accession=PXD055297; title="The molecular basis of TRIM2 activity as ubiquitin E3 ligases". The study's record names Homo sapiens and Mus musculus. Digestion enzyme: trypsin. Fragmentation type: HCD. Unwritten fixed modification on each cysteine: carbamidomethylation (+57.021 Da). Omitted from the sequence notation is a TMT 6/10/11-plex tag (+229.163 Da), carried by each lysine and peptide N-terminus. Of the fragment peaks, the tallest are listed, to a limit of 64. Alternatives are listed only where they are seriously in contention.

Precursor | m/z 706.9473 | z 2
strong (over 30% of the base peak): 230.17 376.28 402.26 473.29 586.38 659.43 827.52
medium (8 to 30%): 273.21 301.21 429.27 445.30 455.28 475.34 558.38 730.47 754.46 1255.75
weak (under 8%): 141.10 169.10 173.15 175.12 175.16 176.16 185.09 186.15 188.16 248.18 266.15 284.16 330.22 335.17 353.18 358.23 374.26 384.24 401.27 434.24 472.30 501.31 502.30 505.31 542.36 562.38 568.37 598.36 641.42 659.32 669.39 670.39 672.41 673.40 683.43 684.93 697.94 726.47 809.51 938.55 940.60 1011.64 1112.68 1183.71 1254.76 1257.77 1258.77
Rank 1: ATALPAPSVK - very strong, 99%
PTMs: only the fixed ones
Chemical formula: C59[13C]8H115N13[15N]2O17
Theoretical neutral mass: 1411.8804 Da
Cleavages seen: 9 of 9
Source protein: Chromobox protein homolog 2 (Cbx2, P30658)
Location: 405-414
Order not shown by the fragments: none
What each peak is:
  376.28 y1 +K
  475.34 y2 +V
  562.38 y3 +S
  659.43 y4 +P
  730.47 y5 +A
  827.52 y6 +P
  940.60 y7 +L
  1011.64 y8 +A
  1112.68 y9 +T
  301.21 b1 +A
  402.26 b2 +T
  473.29 b3 +A
  586.38 b4 +L
  683.43 b5 +P
  754.46 b6 +A
  938.55 b8 +PS
  641.42 y4-H2O
  809.51 y6-H2O
  384.24 b2-H2O
  455.28 b3-H2O
  568.37 b4-H2O
  273.21 a1
  374.26 a2
  445.30 a3
  558.38 a4
  726.47 a6
  697.94 parent-H2O 2+
  141.10 PA-CO internal
  169.10 PA internal
  185.09 PS internal
  266.15 PAP internal
  284.16 PSV internal
  353.18 PAPS internal
  230.17 cleaved tag